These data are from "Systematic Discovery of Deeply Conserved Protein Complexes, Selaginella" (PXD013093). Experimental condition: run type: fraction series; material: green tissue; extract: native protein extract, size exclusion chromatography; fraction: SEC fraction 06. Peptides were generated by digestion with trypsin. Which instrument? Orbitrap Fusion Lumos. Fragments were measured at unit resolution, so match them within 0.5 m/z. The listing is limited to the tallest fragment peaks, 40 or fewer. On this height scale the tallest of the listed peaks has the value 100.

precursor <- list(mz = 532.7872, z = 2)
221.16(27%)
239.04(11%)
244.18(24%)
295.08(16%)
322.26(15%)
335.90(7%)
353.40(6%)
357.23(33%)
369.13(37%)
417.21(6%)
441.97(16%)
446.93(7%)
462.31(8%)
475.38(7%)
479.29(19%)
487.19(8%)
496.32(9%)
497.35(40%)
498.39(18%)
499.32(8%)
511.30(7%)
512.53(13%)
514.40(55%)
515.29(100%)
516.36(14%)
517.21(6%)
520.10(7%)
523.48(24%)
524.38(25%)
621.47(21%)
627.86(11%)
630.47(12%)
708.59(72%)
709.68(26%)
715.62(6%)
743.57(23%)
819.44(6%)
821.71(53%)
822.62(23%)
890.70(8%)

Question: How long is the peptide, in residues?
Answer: 8 residues in total.

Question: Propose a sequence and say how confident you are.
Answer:
#1 GWLSWLFR	almost certain

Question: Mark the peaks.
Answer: {"b2+": 244.18, "y2+": 322.26, "b3+": 357.23, "y4+": 621.47, "b5+": 630.47, "y5+": 708.59, "y5+ iso1": 709.68, "a6+": 715.62, "b6+": 743.57, "y6+": 821.71, "y6+ iso1": 822.62, "b7+": 890.70}

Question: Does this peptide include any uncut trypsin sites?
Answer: Missed sites: 0.